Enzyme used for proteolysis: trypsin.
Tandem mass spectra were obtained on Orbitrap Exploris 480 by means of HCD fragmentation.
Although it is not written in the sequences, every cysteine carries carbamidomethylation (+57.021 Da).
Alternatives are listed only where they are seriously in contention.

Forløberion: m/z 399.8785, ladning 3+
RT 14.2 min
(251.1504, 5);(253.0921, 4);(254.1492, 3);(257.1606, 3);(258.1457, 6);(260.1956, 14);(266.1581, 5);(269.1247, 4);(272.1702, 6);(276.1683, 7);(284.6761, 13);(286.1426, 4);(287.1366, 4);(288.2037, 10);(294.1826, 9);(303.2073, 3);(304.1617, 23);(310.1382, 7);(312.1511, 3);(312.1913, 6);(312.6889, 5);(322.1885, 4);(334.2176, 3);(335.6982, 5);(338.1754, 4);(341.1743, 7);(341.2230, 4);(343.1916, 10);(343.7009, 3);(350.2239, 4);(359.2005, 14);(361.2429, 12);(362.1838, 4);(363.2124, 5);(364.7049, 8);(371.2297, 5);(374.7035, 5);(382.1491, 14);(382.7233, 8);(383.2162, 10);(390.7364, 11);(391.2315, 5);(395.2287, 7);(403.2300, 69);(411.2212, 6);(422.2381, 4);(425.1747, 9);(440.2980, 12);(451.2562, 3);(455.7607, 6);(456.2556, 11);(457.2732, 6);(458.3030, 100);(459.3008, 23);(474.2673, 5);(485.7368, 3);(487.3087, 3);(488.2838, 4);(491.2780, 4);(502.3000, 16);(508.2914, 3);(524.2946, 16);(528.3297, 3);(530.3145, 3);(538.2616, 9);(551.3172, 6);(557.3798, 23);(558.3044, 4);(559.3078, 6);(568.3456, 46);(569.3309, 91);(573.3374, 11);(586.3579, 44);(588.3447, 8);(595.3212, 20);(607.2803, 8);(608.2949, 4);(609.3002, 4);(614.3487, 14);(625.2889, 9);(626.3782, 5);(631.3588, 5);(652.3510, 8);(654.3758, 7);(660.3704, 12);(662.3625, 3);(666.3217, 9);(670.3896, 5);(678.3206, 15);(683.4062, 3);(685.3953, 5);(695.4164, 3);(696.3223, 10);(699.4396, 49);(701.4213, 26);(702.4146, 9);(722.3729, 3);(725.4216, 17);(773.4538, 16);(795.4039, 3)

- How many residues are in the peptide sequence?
  Number of residues: 11.

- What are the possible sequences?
  * DTAHLSAVVER: confident, 99%

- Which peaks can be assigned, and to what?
  287.14 [y2-NH3], 304.16 [y2], 403.23 [y3], 425.17 [b4], 455.76 [y8 2+], 491.28 [y9 2+], 502.30 [y4], 538.26 [b5], 573.34 [y5], 607.28 [b6-H2O], 625.29 [b6], 660.37 [y6], 678.32 [b7-H2O], 696.32 [b7], 773.45 [y7], 795.40 [b8]

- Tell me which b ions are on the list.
  b4, b5, b6, b7 and b8.

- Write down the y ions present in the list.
  y2, y3, y4, y5, y6, y7, y8 and y9.

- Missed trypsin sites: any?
  It has none.

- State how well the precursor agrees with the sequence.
  The deviation from the calculated m/z of 399.8789 is -1.1 ppm.